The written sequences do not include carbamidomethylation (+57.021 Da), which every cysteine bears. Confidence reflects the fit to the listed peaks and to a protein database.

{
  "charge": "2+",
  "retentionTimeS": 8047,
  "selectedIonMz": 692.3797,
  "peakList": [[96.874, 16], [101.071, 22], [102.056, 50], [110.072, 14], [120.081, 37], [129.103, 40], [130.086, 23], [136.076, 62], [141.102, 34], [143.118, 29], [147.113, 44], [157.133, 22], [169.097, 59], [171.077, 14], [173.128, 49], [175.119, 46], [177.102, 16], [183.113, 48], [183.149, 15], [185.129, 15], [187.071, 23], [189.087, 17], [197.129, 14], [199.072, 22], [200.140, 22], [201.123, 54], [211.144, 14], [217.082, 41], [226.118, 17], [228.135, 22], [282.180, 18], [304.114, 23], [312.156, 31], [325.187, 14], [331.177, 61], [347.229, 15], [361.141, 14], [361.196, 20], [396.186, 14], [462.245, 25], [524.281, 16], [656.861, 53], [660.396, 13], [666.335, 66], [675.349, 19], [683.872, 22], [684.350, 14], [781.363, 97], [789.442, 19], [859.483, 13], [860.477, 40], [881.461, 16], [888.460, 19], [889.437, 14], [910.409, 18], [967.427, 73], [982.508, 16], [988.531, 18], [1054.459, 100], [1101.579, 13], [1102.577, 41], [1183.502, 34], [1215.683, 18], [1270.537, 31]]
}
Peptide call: APLNQAEIQ(deam)ASIK
P(correct): 0.95
Formula: C60H102N16O21
Calculated monoisotopic mass: 1382.7405 Da
Explained intensity: 28%
Cleavages seen: 9 of 12
Measured neutral mass: 1382.745 Da
Residues whose order the peaks leave open: I8-A10, S11-I12
Peak identities:
mz,ion
147.113,y1
347.229,y3
660.396,y6
789.442,y7
860.477,y8
988.531,y9
1102.577,y10
656.861,y12^2
169.097,b2
282.180,b3
524.281,b5
129.103,y1-H2O
130.086,y1-NH3
141.102,a2
683.872,precursor-NH3^2
325.187,int PLN
101.071,immonium Q
102.056,immonium E

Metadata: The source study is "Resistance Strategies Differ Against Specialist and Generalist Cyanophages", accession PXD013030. The sample: organism: Synechococcus; treatment: cyanophage infection. The proteins were cleaved with trypsin. For these measurements the instrument was Q Exactive and fragmentation was done by HCD.